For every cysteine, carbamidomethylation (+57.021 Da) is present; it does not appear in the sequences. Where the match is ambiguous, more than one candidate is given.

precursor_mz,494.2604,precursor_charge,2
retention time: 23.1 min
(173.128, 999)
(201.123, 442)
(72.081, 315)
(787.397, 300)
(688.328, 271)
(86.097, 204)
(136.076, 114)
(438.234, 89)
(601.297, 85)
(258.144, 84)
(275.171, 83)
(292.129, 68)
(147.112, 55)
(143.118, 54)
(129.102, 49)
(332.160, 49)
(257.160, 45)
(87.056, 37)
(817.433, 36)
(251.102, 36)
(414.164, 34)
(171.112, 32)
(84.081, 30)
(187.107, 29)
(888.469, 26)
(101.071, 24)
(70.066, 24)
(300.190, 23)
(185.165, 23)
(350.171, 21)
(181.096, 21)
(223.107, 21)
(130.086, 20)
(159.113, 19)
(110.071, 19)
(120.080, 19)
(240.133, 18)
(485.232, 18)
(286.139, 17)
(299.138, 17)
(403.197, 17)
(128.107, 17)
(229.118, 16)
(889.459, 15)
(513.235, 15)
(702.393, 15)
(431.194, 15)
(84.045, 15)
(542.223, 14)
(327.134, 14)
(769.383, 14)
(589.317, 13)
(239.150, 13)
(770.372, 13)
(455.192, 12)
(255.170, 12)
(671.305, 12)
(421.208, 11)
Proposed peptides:
1. SLVSYYQK | 0.99
Molecular formula: C46H70N10O14 | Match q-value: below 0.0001 | Source protein: Small ribosomal subunit protein uS9 (NEZAVI_LOCUS3008, A0A9P0H215) | Residues: 97-104 | Taxon: Nezara viridula | Precursor neutral mass: 986.506 Da | Residues the ladder does not order: S1-L2
What each peak is:
m/z 173.128: a2
m/z 201.123: b2
m/z 72.081: V immonium
m/z 787.397: y6
m/z 688.328: y5
m/z 86.097: L/I immonium
m/z 136.076: Y immonium
m/z 438.234: y3
m/z 601.297: y4
m/z 258.144: y2-NH3
m/z 275.171: y2
m/z 292.129: YQ internal
m/z 147.112: y1
m/z 129.102: y1-H2O
m/z 332.160: VSY-H2O internal
m/z 257.160: y2-H2O
m/z 251.102: SY internal
m/z 414.164: SYY internal
m/z 84.081: K-NH3 immonium
m/z 187.107: VS internal
m/z 101.071: Q immonium
m/z 300.190: b3
m/z 350.171: VSY internal
m/z 223.107: SY-CO internal
m/z 130.086: y1-NH3
m/z 159.113: VS-CO internal
m/z 299.138: YY-CO internal
m/z 513.235: VSYY internal
m/z 84.045: Q-NH3 immonium
m/z 542.223: SYYQ internal
m/z 327.134: YY internal
m/z 769.383: y6-H2O
m/z 770.372: y6-NH3
m/z 455.192: YYQ internal
m/z 671.305: y5-NH3
m/z 421.208: y3-NH3

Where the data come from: Origin (species): Nezara viridula. Sample details: material: salivary glands; sex and stage: mature female; extract: soluble protein extract, trypsin digest. Digest: trypsin. For these measurements the instrument was Q Exactive Plus.